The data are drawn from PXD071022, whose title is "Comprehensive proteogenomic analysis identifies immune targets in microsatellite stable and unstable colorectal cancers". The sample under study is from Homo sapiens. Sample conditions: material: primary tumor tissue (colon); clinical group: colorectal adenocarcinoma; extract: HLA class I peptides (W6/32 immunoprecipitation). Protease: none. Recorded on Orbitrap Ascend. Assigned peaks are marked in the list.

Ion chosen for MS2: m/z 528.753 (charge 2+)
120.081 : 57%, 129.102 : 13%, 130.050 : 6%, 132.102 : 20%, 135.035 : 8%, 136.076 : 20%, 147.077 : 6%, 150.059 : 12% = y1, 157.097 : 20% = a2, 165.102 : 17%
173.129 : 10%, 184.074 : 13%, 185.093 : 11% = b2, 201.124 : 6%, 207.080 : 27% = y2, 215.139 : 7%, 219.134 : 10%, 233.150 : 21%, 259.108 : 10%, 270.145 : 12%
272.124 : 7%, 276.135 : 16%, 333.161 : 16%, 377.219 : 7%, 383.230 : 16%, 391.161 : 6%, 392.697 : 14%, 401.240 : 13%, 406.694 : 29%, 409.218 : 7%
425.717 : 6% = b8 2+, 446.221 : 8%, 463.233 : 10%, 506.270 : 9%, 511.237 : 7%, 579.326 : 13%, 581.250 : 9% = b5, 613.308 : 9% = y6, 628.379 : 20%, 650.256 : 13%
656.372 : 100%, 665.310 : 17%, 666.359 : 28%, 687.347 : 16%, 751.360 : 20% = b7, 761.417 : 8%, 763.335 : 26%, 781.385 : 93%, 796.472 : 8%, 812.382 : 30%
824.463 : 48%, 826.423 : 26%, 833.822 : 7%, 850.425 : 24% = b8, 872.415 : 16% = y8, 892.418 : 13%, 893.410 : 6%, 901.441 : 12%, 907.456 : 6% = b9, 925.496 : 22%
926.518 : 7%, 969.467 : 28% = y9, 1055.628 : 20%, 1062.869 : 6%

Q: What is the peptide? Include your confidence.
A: SPMQHLGVGM, 99%

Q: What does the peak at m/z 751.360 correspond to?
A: m/z 751.360 represents b7, namely the first 7 residues (SPMQHLG), charge 1+.

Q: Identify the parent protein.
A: Zinc finger E-box-binding homeobox 2 (ZEB2, O60315), residues 434 to 443.

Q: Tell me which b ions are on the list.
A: b2, b5, b7, b8 and b9.